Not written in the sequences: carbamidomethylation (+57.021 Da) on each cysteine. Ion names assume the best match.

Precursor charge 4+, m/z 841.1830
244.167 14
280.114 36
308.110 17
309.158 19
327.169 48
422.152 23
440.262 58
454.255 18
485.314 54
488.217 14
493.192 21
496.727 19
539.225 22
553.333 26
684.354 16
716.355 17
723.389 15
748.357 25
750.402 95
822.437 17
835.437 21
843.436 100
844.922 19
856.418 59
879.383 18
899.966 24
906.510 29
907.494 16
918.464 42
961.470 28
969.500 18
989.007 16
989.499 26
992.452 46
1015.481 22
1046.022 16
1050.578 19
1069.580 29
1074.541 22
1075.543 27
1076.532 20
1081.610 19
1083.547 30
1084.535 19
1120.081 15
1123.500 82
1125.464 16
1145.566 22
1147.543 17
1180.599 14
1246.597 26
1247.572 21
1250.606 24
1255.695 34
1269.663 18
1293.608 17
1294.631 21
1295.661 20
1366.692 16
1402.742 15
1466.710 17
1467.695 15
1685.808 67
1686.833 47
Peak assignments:
843.44: y16++
1123.50: b10
856.42: y8
327.17: int(PTQ)
992.45: b9
1083.55: y10
1246.60: y11
553.33: y5
899.97: y17++
1015.48: b28+++
539.23: b5
309.16: int(PTQ-H2O)
496.73: b9++
454.26: y4
879.38: b8
969.50: y9
684.35: y6
1402.74: y26-H2O++
488.22: b9-NH3++
Best hit: GQSHEPENLMPTQIIPGTALYNIGDMVHAAR selected as M+1 (confidence 0.90)
Modified residues: none
Elemental formula: C145H230N42O46S2
Calculated mass: 3359.6391 Da
Intensity explained: 35%
Bonds covered: 14 of 30
Order not shown by the fragments: G1-E5, P6-N8, P11-I14, P16-L20, G24-D25, A29-R31

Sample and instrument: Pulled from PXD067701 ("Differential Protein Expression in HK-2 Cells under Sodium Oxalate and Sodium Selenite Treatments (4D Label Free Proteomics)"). Origin (species): Homo sapiens. Sample details: strain: HK-2; material: cells. The protease here was trypsin. Instrument used: Q Exactive. Fragmentation used: HCD.